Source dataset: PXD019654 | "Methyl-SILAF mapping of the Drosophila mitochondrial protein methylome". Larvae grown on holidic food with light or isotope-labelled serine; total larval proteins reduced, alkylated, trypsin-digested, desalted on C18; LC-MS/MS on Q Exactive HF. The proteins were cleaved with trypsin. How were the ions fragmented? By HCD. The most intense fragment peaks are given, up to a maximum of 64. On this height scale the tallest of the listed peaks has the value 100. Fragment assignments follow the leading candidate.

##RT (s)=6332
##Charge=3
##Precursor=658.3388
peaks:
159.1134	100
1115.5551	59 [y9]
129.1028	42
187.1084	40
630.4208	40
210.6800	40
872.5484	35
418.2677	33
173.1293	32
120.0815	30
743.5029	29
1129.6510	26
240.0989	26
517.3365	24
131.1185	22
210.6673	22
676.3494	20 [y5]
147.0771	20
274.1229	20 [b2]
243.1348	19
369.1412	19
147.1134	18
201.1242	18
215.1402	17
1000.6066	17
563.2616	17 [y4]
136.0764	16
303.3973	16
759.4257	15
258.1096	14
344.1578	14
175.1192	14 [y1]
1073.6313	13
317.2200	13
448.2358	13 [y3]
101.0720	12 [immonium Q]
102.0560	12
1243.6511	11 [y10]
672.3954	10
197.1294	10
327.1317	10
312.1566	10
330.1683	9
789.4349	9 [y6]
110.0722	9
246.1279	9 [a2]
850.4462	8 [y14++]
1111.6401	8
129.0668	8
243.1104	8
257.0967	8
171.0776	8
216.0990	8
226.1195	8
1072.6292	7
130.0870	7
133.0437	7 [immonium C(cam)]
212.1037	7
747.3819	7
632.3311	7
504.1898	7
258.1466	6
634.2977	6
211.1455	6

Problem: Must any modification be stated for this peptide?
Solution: Yes. Present: carbamidomethylation on C2 and carbamidomethylation on C14.

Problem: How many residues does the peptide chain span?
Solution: Residues: 16.

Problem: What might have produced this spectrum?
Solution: IC(cam)TNQLKPNDLIDC(cam)IR 99%
Likely also present: IESLLSPEIVSK [z=2] - y1 147.11, b2 243.13, b3 330.17, y6 672.40, y7 759.43, y10 1072.63